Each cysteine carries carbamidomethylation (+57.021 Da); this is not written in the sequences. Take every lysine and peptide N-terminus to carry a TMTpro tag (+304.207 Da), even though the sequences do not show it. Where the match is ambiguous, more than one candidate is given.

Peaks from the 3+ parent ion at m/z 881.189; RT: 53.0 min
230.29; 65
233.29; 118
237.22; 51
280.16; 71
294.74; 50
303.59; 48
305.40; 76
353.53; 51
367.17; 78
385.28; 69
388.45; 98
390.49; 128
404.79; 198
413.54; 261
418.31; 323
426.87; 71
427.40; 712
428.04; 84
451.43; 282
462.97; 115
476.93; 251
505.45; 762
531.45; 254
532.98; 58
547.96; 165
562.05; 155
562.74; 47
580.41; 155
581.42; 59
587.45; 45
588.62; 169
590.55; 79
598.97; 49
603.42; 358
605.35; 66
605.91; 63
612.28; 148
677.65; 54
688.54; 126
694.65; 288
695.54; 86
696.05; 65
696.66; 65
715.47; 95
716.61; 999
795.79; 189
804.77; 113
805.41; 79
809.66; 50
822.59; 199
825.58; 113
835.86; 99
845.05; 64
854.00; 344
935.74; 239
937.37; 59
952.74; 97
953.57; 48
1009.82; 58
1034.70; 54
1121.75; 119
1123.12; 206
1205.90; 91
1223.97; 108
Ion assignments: 451.43 -> y_1 +K, 580.41 -> y_2 +E, 694.65 -> y_3 +N, 822.59 -> y_4 +Q, 935.74 -> y_5 +L, 1034.70 -> y_6 +V, 1121.75 -> y_7 +S, 418.31 -> b_1 +L, 531.45 -> b_2 +I, 588.62 -> b_3 +G, 716.61 -> b_4 +Q, 427.40 -> b_5++ +H, 952.74 -> b_6 +V, 476.93 -> b_6++, 1009.82 -> b_7 +G, 505.45 -> b_7++, 1223.97 -> b_9 +LT, 804.77 -> b_13++, 854.00 -> b_14++ +V, 1205.90 -> b_9-H2O, 603.42 -> b_9-H2O++, 795.79 -> b_13-H2O++, 390.49 -> a_1, 688.54 -> a_4, 825.58 -> a_5, 581.42 -> y_2 13C, 695.54 -> y_3 13C, 953.57 -> b_6 13C
Best hit: LIGQHVGLTPSISVLQNEK
Match confidence: confident
Competing matches: none found
PTMs: only the fixed ones
Chemical formula: C106[13C]14H203N27[15N]4O34
Bond coverage: 15 of 18
Protein's organism: Mus musculus
Precursor neutral mass: 2640.545 Da

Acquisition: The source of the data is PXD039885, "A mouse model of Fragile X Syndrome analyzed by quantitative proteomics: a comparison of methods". Origin (species): Mus musculus. The proteins underwent trypsin digestion. Recorded with HCD fragmentation (instrument: Orbitrap Eclipse). Fragments were measured at unit resolution, so match them within 0.5 m/z.